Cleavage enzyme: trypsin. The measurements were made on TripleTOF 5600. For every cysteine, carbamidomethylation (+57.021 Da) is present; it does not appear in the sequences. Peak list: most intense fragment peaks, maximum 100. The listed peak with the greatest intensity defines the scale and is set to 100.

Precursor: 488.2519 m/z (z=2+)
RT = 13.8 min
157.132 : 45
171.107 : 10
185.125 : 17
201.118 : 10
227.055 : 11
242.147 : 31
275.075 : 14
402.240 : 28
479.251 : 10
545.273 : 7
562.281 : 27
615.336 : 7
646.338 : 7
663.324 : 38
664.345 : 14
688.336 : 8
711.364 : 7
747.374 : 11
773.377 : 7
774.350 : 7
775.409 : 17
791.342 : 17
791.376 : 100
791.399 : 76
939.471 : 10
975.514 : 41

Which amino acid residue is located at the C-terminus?
Arginine, i.e. R.

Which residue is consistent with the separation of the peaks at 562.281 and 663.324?
Observed 101.043, residue mass 101.048, matched to threonine (T).

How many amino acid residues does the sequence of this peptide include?
Number of residues: 10.

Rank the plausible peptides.
ALGATCGGIR (prob. 0.90)

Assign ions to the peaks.
402.240 is y(4) | 562.281 is y(5) | 663.324 is y(6) | 791.376 is y(8) | 185.125 is b(2) | 242.147 is b(3) | 773.377 is y(8)-H2O | 774.350 is y(8)-NH3 | 157.132 is a(2) | 479.251 is precursor-H2O 2+

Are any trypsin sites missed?
Zero.